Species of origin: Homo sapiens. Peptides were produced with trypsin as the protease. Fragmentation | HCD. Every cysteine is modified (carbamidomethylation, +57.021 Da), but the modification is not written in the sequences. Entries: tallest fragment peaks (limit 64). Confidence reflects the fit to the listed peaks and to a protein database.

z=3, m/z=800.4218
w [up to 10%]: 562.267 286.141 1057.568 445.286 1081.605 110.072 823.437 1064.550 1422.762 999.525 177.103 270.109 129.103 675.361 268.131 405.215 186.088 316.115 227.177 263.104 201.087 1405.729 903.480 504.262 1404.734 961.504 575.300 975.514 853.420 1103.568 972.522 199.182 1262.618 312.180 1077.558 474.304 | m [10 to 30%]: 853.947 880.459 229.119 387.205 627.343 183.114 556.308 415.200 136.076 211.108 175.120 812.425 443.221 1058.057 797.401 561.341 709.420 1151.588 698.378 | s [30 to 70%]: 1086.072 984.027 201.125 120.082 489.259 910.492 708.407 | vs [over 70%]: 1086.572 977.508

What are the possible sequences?
EVGFFIIRASQSSPGDFSISVR
Reliability: very high

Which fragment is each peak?
1086.57 → y20^2 M+1
977.51 → y9
1086.07 → y20^2
984.03 → y18^2
201.13 → a2
120.08 → imm. F
489.26 → y9^2
910.49 → y17^2
708.41 → y6
853.95 → y16^2
880.46 → y8
229.12 → b2
415.20 → b4-18
211.11 → b2-18
175.12 → y1
797.40 → y15^2
561.34 → y5
1151.59 → y11
562.27 → b5-18
286.14 → b3
1057.57 → y19^2
823.44 → y7
1064.55 → y10
1422.76 → b13
270.11 → int(PGD)
675.36 → b6-18
268.13 → b3-18
227.18 → int(II)
263.10 → int(DF)
1405.73 → b13-17
1404.73 → b13-18
975.51 → y18-17^2
199.18 → int(II-28)
1262.62 → y12-17
1077.56 → y20-17^2
474.30 → y4

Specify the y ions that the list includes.
y1, y4, y5, y6, y7, y8, y9, y10, y11, y15, y16, y17, y18, y19 and y20.